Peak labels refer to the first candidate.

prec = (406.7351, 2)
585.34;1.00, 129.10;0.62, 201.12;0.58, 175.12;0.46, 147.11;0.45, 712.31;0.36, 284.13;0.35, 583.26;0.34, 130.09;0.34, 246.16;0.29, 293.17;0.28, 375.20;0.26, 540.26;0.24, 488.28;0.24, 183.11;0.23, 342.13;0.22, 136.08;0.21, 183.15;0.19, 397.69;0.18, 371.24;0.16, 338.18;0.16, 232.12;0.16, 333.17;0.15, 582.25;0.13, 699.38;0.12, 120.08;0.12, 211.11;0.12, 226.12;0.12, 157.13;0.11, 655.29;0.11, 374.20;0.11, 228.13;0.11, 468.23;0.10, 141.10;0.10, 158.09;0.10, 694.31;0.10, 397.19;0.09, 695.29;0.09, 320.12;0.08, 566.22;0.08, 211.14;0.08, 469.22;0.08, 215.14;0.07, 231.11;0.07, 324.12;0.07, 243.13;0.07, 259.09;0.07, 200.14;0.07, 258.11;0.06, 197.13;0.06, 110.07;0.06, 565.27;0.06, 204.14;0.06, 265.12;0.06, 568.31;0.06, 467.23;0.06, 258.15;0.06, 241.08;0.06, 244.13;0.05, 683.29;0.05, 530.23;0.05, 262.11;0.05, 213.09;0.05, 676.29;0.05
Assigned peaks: [(175.12, "y1"), (246.16, "y2"), (375.20, "y3"), (488.28, "y4"), (585.34, "y5"), (293.17, "y5^2"), (699.38, "y6"), (228.13, "b2"), (158.09, "y1-17"), (568.31, "y5-17"), (211.11, "b2-17"), (200.14, "a2")]
Likeliest peptide: INPIEAR
ID confidence: firm
Calculated monoisotopic mass: 811.4552 Da
Matched intensity: 29%
Measured neutral mass: 811.456 Da
Stretches of unproven order: none

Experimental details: Species of origin: Moorella thermoacetica ATCC 39073. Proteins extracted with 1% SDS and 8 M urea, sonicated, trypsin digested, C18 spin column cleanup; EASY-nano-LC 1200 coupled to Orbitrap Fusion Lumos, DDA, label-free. Conditions of this sample: strain: ATCC 39073. enzyme=trypsin. Recorded with HCD fragmentation (instrument: Orbitrap Fusion Lumos).